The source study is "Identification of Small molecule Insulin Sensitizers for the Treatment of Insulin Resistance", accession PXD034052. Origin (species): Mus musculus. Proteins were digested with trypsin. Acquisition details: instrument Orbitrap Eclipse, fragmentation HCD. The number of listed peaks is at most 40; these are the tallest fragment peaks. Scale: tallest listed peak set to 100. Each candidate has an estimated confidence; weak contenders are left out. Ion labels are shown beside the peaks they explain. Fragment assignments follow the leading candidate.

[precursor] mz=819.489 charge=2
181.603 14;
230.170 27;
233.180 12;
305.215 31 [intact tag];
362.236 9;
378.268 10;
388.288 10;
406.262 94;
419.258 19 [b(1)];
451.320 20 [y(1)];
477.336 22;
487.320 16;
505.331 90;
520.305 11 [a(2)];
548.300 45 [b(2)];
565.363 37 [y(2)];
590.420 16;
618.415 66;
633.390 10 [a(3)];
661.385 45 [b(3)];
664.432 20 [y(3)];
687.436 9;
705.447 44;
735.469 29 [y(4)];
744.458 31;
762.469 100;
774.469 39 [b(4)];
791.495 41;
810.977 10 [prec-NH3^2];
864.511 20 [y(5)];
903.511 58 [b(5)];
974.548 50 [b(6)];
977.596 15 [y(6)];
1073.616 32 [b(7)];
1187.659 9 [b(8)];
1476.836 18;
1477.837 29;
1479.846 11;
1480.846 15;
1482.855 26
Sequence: [TMTpro]-NELLEAVNK[TMTpro] [secure]
Mods: a TMTpro tag on the N-terminus and a TMTpro tag on K9 | Monoisotopic mass: 1636.9645 Da | Backbone bonds with an ion: 8 of 8